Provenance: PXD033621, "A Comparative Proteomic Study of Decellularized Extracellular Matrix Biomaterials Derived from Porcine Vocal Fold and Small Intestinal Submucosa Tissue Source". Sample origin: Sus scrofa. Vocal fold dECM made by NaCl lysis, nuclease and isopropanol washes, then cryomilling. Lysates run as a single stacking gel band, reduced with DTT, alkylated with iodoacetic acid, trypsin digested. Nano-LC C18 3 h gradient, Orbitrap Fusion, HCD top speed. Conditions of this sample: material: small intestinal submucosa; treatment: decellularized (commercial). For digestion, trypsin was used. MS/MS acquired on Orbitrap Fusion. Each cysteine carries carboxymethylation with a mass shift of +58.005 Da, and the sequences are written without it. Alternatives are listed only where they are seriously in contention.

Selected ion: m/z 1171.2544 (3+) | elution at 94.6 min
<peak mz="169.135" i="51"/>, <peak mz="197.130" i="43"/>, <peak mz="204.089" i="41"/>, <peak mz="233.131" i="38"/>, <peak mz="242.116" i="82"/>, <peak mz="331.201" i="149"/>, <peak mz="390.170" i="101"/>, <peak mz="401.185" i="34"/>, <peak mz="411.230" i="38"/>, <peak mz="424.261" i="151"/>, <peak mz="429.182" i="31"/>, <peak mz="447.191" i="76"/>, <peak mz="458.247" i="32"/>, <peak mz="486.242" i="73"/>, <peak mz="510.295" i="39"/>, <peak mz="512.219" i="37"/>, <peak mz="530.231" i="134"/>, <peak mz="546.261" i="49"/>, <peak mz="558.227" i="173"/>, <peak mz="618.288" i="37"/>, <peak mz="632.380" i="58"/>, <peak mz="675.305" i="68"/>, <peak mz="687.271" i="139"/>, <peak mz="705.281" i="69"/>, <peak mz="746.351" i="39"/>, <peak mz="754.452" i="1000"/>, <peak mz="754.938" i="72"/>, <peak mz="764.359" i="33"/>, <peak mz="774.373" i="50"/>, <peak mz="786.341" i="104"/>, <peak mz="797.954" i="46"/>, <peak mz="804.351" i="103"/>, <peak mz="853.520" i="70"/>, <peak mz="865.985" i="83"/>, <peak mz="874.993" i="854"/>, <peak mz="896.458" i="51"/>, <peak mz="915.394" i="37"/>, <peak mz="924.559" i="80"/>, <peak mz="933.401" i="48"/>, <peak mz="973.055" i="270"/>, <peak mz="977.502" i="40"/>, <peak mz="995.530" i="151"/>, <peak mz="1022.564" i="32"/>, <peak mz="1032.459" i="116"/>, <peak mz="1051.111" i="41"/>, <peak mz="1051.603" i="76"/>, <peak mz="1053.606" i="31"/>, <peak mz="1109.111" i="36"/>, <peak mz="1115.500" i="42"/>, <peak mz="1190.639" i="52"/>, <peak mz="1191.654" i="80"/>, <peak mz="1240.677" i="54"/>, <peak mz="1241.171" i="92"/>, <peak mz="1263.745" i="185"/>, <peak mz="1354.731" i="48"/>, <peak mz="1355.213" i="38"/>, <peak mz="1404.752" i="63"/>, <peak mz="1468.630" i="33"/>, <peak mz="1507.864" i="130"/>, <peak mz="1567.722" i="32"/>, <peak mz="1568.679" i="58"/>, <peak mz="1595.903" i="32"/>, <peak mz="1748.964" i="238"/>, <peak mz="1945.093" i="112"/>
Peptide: EEGPYEVEVTYDGVPVPGSPFPLEAVPPTKPSK, 0.90
Calculated mass: 3510.7446 Da
Error: -0.9 ppm
Share of listed intensity explained: 79%
Bonds covered: 16 of 32
Neutral mass: 3510.741 Da
Residues whose order the peaks leave open: E1-E6, T10-D12, P15-V16, P17-G18, P20-F21, P22-L23, P27-K30, P31-K33
Explained peaks:
<peak mz="169.135" i="51"/> (internal VP-CO), <peak mz="197.130" i="43"/> (internal VP), <peak mz="204.089" i="41"/> (?), <peak mz="233.131" i="38"/> (?), <peak mz="242.116" i="82"/> (internal PGS), <peak mz="331.201" i="149"/> (y3), <peak mz="390.170" i="101"/> (internal PYE), <peak mz="401.185" i="34"/> (?), <peak mz="411.230" i="38"/> (internal PLEA), <peak mz="424.261" i="151"/> (internal PPTK), <peak mz="429.182" i="31"/> (?), <peak mz="447.191" i="76"/> (internal EGPY), <peak mz="458.247" i="32"/> (?), <peak mz="486.242" i="73"/> (internal PGSPF), <peak mz="510.295" i="39"/> (internal PLEAV), <peak mz="512.219" i="37"/> (?), <peak mz="530.231" i="134"/> (?), <peak mz="546.261" i="49"/> (?), <peak mz="558.227" i="173"/> (b5-H2O), <peak mz="618.288" i="37"/> (internal PYEVE), <peak mz="632.380" i="58"/> (y12²⁺), <peak mz="675.305" i="68"/> (?), <peak mz="687.271" i="139"/> (b6-H2O), <peak mz="705.281" i="69"/> (b6), <peak mz="746.351" i="39"/> (?), <peak mz="754.452" i="1000"/> (y7), <peak mz="754.938" i="72"/> (?), <peak mz="764.359" i="33"/> (?), <peak mz="774.373" i="50"/> (?), <peak mz="786.341" i="104"/> (b7-H2O), <peak mz="797.954" i="46"/> (y15²⁺), <peak mz="804.351" i="103"/> (b7), <peak mz="853.520" i="70"/> (y8), <peak mz="865.985" i="83"/> (y17-H2O²⁺), <peak mz="874.993" i="854"/> (y17²⁺), <peak mz="896.458" i="51"/> (?), <peak mz="915.394" i="37"/> (b8-H2O), <peak mz="924.559" i="80"/> (y9), <peak mz="933.401" i="48"/> (b8), <peak mz="973.055" i="270"/> (y19²⁺), <peak mz="977.502" i="40"/> (?), <peak mz="995.530" i="151"/> (?), <peak mz="1022.564" i="32"/> (?), <peak mz="1032.459" i="116"/> (b9), <peak mz="1051.111" i="41"/> (y21²⁺), <peak mz="1051.603" i="76"/> (?), <peak mz="1053.606" i="31"/> (y10), <peak mz="1109.111" i="36"/> (?), <peak mz="1115.500" i="42"/> (b10-H2O), <peak mz="1190.639" i="52"/> (?), <peak mz="1191.654" i="80"/> (?), <peak mz="1240.677" i="54"/> (y24²⁺), <peak mz="1241.171" i="92"/> (y24²⁺ M+1), <peak mz="1263.745" i="185"/> (y12), <peak mz="1354.731" i="48"/> (y26²⁺), <peak mz="1355.213" i="38"/> (?), <peak mz="1404.752" i="63"/> (?), <peak mz="1468.630" i="33"/> (b13), <peak mz="1507.864" i="130"/> (y14), <peak mz="1567.722" i="32"/> (b14), <peak mz="1568.679" i="58"/> (?), <peak mz="1595.903" i="32"/> (?), <peak mz="1748.964" i="238"/> (y17), <peak mz="1945.093" i="112"/> (y19)